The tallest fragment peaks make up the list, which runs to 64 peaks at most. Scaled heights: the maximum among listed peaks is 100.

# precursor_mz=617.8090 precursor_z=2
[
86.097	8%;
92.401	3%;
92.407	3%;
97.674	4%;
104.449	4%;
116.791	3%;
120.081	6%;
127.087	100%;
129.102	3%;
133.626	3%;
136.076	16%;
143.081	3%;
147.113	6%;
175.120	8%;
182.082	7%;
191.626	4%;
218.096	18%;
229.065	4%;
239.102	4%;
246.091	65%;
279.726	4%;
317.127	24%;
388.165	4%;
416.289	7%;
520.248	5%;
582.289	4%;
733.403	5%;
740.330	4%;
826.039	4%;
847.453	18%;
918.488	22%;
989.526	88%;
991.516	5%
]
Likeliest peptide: (carb)-AMAANDTTGLVK [speculative, 30%]
Observed mass: 1233.603 Da
Fragment annotation: immonium L/I 86.097; y1-H2O 129.102; int. AA 143.081; y1 147.113; a2 218.096; b2 246.091; b3 317.127; b4 388.165; y4 416.289; y7 733.403; y8 847.453; y9 918.488; y10 989.526

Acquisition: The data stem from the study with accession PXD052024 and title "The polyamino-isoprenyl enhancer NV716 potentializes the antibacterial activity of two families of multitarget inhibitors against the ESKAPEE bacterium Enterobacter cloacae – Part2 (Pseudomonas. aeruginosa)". The sample is from Pseudomonas aeruginosa BWHPSA046. The sample: strain: PAO1; material: total cell lysate; extract: streptavidin enrichment of desthiobiotin-clicked proteins. Peptides were produced with trypsin as the protease. Instrument of acquisition: Q Exactive Plus. Fragments with a clear isotope pattern were recalculated as singly charged ions.